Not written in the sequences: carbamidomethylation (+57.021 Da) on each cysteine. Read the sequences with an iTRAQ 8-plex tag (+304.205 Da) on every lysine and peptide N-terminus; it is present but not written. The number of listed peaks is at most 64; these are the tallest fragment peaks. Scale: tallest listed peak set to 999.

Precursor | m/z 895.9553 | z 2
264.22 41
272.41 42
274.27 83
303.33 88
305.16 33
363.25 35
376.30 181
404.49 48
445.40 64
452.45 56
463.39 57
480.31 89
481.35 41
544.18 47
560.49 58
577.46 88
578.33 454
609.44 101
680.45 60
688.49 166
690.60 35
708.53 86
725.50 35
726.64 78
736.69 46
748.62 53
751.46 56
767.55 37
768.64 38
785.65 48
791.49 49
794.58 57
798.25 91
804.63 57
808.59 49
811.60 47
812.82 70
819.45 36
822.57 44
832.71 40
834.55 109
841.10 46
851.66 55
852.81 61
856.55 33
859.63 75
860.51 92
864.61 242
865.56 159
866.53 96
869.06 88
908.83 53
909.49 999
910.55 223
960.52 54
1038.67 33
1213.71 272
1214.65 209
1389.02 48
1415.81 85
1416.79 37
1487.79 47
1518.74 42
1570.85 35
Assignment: ASN(deam)SEDPPSVVEVR (98%)
Monoisotopic mass: 1789.9001 Da | Precursor mass error: -2.2 ppm | Intensity explained: 55% | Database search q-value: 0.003 | Residues the ladder does not order: S4-E5, S9-E12, V13-R14
Peak assignments:
274.27  y2
688.49  y6
785.65  y7
1213.71  y11
1415.81  y13
708.53  y13^2
376.30  b1
463.39  b2
578.33  b3
794.58  b5
909.49  b6
767.55  y7-H2O
864.61  y8-H2O
445.40  b2-H2O
560.49  b3-H2O
910.55  b6 M+1
1214.65  y11 M+1
1416.79  y13 M+1

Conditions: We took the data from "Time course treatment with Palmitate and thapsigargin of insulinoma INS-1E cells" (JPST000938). The origin of the sample is Rattus rattus. Experimental condition: material: INS-1E insulinoma cells; strain: INS-1E. Digestion: trypsin. Acquisition: CID on LTQ Orbitrap Velos. Expect fragment mass errors of up to 0.5 m/z.